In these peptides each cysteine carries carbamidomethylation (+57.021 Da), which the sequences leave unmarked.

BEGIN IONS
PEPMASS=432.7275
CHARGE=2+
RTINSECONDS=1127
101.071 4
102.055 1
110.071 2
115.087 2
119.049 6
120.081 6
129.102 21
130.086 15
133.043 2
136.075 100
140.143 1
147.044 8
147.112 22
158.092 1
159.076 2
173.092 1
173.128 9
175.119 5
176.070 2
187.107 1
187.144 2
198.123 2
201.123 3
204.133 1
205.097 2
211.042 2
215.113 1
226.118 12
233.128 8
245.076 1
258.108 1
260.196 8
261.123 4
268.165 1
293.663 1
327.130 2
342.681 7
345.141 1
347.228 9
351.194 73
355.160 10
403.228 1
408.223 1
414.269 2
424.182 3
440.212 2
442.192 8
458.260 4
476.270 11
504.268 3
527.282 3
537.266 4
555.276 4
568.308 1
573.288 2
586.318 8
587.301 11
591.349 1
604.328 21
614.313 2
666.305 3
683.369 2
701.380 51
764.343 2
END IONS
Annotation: 136.075: Imm-Y; 351.194: y6^2; 701.380: y6; 147.112: y1; 129.102: y1-H2O; 604.328: y5; 130.086: y1-NH3; 226.118: int PQ; 587.301: y5-NH3; 476.270: y4; 355.160: int PQE; 347.228: y3; 173.128: int SL-CO; 260.196: y2; 442.192: int PQES; 586.318: y5-H2O; 233.128: a2; 342.681: y6-NH3^2; 555.276: int PQESL; 458.260: y4-H2O; 261.123: b2; 101.071: Imm-Q; 201.123: int SL; 198.123: int PQ-CO; 327.130: int QES-H2O; 683.369: y6-H2O; 293.663: y5-H2O^2; 102.055: Imm-E; 345.141: int QES; 258.108: int QE
Shortlist:
- YPQESLK, 99%
Mods: none; Molecular formula: C39H61N9O13; Calculated mass: 863.4389 Da; Mass error: +1.8 ppm; Explained intensity: 84%; Cleavages seen: 6 of 6; Measured neutral mass: 863.440 Da; Residues whose order the peaks leave open: none

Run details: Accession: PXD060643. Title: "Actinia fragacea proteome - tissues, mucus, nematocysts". Organism of origin: Actinia fragacea. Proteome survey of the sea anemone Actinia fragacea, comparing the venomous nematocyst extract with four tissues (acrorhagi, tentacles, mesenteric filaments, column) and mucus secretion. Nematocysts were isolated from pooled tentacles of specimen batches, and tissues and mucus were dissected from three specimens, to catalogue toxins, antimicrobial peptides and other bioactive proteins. Experimental condition: material: nematocysts; extract: SDT buffer protein extract, trypsin digest. Protease used: trypsin. Source instrument: Q Exactive HF.